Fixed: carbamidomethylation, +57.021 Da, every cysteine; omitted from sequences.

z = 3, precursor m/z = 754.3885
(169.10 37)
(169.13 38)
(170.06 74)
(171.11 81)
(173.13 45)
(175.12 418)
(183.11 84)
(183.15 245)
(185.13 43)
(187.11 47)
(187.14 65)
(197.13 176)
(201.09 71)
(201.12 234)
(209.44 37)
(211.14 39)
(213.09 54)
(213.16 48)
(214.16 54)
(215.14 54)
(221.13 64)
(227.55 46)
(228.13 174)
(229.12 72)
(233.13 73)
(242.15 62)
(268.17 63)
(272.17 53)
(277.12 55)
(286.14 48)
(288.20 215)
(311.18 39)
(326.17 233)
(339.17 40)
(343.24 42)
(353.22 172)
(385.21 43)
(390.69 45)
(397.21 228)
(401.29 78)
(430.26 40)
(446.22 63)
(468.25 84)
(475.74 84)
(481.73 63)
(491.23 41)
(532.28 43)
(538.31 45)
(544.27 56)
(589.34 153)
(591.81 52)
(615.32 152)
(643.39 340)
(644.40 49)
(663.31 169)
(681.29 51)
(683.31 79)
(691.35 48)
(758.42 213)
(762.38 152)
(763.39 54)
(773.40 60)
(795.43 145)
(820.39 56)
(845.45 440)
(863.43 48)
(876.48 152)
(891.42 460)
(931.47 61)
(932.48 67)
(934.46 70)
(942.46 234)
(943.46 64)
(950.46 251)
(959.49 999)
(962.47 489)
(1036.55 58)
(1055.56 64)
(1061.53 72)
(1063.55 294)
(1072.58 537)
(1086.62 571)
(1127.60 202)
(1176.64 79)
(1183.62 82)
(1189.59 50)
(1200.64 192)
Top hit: APIDAFFEAVQINSDNQILR
P(correct): 0.99
Modifications: none; Chemical formula: C101H157N27O32; Bond coverage: 16 of 19; Protein: Glycine--tRNA ligase beta subunit (glyS, A1AZF8); Location: 641-660; Species: Paracoccus denitrificans; Precursor neutral mass: 2260.144 Da; Order taken from the database: A1-P2, I3-D4, N16-Q17
Ion assignments:
ion	m/z
y1	175.12
y2	288.20
y3	401.29
y5	643.39
y6	758.42
y7	845.45
y8	959.49
y9	1072.58
y10	1200.64
b2	169.10
b4	397.21
b5	468.25
b6	615.32
b7	762.38
b8	891.42
b9	962.47
b10	1061.53
b11	1189.59
y8-NH3	942.46
y9-NH3	1055.56
y10-NH3	1183.62
y10-H2O++	591.81
a8	863.43
a9	934.46
int(AV)	171.11
int(PI-CO)	183.15
int(EA)	201.09
int(ID-CO)	201.12
int(PI)	211.14
int(QI-CO)	214.16
int(VQ)	228.13
int(ID)	229.12
int(QI)	242.15
int(FE)	277.12
int(PID)	326.17
int(PIDAF)	544.27
int(PIDAFF)	691.35

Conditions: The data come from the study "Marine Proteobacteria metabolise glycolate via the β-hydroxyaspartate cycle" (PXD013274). The sample was taken from Paracoccus denitrificans PD1222. Recorded for this sample: strain: PD1222; material: cells; time: mid-exponential phase; extract: SDS lysate, tryptic peptides (SP3). Digested with trypsin. The instrument used was Q Exactive.